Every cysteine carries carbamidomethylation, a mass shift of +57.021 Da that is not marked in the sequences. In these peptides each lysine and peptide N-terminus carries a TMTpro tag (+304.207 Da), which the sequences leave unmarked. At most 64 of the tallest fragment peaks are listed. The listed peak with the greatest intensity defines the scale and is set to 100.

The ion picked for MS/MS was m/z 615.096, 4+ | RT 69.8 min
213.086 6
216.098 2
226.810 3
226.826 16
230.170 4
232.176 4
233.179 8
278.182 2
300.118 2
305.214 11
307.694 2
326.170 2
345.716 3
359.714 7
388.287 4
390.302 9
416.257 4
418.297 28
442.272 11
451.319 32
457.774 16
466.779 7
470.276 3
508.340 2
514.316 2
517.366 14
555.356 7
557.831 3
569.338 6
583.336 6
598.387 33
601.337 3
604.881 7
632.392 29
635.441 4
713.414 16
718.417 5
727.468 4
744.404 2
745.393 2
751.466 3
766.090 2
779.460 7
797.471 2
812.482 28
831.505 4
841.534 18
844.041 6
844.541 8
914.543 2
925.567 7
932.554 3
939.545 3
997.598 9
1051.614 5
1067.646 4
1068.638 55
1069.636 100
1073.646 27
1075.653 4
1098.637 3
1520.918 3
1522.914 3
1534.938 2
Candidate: HIYLTVSQGTNPDIYK
Chance of being right: 65%
Alternative assignments: HIYLTISQGNSPDIYK 25%
Different peptides fit this precursor.
Measured neutral mass: 2456.355 Da
Interpreted peaks, assuming the first: 451.319 y1, 457.774 b5-H2O++, 442.272 b1, 305.214 whole tag, 555.356 b2, 466.779 b5++, 359.714 b3++, 718.417 b3, 416.257 b4++, 831.505 b4, 727.468 y3, 939.545 y5, 932.554 b5, 470.276 y5++, 914.543 b5-H2O, 307.694 y2++, 278.182 b2++

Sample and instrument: Proteins were subjected to digestion with trypsin. MS/MS acquired on Orbitrap Fusion Lumos.